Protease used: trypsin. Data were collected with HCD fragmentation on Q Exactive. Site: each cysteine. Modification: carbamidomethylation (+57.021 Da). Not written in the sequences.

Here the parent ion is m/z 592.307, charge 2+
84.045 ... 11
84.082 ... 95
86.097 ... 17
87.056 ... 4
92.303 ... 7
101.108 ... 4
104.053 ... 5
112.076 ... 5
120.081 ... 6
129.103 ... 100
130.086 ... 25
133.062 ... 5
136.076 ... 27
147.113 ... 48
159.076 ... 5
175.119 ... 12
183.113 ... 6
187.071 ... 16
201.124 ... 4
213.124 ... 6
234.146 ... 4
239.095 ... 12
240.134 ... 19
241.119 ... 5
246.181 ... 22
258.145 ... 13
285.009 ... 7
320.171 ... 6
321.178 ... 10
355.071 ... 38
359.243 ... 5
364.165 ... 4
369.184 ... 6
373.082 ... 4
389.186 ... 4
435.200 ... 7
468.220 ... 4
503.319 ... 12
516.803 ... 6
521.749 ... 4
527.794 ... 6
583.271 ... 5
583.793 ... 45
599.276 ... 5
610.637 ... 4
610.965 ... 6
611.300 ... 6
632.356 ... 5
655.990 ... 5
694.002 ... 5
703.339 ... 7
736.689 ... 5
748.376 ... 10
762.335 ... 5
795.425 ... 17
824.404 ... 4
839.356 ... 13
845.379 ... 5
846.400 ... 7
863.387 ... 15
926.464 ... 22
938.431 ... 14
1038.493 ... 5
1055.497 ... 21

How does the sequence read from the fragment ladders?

The precursor ion at m/z 592.307 carries charge 2+, so its neutral mass is 1182.599 Da.

The y series is read from the C-terminus and starts from water plus a proton (19.018):
y1 147.113: +128.095 = K
y2 246.181: +99.068 = V
y? 503.319: +257.138 = tentatively E + K, or R + T, order unknown
y? 632.356: +129.037 = E
y? 795.425: +163.069 = Y
y? 926.464: +131.039 = M
The whole peptide (MH+) lies 257.14 above the last y ion, matching tentatively E + K, or R + T, order unknown

The b series is read from the N-terminus and starts from a proton (1.007):
b2 258.145: +257.138 = tentatively E + K, or R + T, order unknown
b3 389.186: +131.041 = M
b? 839.356: +450.170 = an unread stretch
b? 938.431: +99.075 = V
Interval from the last b ion to the full peptide (MH+ less H2O): 227.17 = tentatively K + V, order unknown

From b 839.356, y 503.319 and the neutral mass: 158.06 = tentatively A + S, or G + T, order unknown

Sequence with mass gaps: [gap 257.138]MYE[gap 158.06]VVK.

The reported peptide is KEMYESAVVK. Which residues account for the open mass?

The gap of 257.138 is KE, calculated 257.138.
The gap of 158.06 is SA, calculated 158.069.
Total: 1182.595 Da calculated, 1182.599 Da from the precursor.

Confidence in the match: 0.99
Matched peaks: 147.113 y1 | 246.181 y2 | 503.319 y5 | 632.356 y6 | 795.425 y7 | 926.464 y8 | 258.145 b2 | 389.186 b3 | 839.356 b7 | 938.431 b8 | 129.103 y1-H2O | 130.086 y1-NH3 | 240.134 b2-H2O | 241.119 b2-NH3 | 101.108 a1 | 583.793 parent-NH3^2+ | 84.045 imm(E-H2O) | 84.082 imm(K-NH3) | 104.053 imm(M) | 136.076 imm(Y)